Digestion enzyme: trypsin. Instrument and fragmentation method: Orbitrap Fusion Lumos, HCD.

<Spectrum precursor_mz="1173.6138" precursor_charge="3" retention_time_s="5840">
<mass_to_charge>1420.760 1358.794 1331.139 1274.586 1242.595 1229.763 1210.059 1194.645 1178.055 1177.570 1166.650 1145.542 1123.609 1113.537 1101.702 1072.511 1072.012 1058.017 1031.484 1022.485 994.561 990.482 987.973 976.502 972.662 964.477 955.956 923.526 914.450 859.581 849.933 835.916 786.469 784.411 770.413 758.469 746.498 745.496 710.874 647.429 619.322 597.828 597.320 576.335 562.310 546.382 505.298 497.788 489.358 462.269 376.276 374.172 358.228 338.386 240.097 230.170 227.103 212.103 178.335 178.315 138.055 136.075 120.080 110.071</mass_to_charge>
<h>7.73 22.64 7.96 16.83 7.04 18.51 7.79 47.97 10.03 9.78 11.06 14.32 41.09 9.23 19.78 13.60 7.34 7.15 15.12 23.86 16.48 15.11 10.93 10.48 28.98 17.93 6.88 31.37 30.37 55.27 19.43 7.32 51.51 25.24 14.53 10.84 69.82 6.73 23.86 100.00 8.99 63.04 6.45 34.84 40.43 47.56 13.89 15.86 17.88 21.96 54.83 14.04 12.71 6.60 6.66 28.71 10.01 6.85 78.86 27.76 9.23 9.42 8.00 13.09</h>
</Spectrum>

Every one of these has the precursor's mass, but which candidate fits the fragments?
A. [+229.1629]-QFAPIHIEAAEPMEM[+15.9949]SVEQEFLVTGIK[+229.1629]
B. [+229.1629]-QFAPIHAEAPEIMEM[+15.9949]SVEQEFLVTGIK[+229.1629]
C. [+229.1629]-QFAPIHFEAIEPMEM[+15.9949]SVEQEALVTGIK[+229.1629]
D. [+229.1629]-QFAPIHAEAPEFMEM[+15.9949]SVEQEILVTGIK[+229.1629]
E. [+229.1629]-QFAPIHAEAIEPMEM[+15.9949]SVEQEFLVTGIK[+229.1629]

Candidate D, [+229.1629]-QFAPIHAEAPEFMEM[+15.9949]SVEQEILVTGIK[+229.1629]. How many b and y ions does each candidate match? 12 for A, 20 for B, 12 for C, 30 for D and 18 for E.

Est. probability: 98%
What each peak is:
110.071 H immonium
120.080 F immonium
227.103 int(PE)
230.170 tag ion
358.228 b1
374.172 int(PEF)
376.276 y1
462.269 b6(2+)
489.358 y2
497.788 b7(2+)
505.298 b2
546.382 y3
562.310 b8(2+)
576.335 b3
597.828 b9(2+)
619.322 int(PIHAEA)
647.429 y4
710.874 b11(2+)
746.498 y5
784.411 b12(2+)
786.469 b5
849.933 b13(2+)
859.581 y6
914.450 b14(2+)
923.526 b6
972.662 y7
987.973 b15(2+)
994.561 b7
1022.485 b16-H2O(2+)
1031.484 b16(2+)
1072.012 b17-H2O(2+)
1072.511 b17-NH3(2+)
1101.702 y8
1123.609 b8
1145.542 b18(2+)
1166.650 a9
1194.645 b9
1229.763 y9
1358.794 y10
1420.760 b11